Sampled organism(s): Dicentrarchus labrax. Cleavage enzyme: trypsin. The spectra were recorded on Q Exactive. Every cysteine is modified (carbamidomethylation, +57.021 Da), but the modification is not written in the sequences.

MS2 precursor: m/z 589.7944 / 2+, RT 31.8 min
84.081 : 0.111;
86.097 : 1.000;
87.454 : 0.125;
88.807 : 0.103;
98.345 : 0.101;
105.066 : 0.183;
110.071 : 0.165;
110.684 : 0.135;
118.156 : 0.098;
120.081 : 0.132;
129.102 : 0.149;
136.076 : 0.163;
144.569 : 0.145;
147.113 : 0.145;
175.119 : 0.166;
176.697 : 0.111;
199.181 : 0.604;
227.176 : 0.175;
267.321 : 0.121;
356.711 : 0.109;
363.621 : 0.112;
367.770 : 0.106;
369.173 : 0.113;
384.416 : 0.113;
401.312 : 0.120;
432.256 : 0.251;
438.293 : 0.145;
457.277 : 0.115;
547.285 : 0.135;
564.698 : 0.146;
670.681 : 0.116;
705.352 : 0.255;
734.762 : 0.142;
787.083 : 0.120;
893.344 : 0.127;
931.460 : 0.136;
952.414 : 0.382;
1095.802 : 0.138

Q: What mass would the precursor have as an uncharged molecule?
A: 1177.574 Da [(m/z − 1.00728) × 2].

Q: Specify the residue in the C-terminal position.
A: R, arginine.

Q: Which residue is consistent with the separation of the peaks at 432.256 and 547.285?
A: A difference of 115.029 is observed; it matches aspartate (D), residue mass 115.027.

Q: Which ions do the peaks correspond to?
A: 86.097 imm. L/I, 175.119 y1+, 199.181 a2+, 227.176 b2+, 432.256 y4+, 547.285 y5+, 705.352 y7+, 952.414 y9+

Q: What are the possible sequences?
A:
1) LLSCSADGTVR 99%

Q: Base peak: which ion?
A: m/z 86.097 is due to imm. L/I, that is, the immonium ion of leucine or isoleucine.

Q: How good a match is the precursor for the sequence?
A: Theoretical m/z 589.7953; mass error -1.6 ppm.

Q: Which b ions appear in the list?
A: b2.

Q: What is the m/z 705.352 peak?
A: m/z 705.352 is y7+: the last 7 residues (SADGTVR), charge 1+.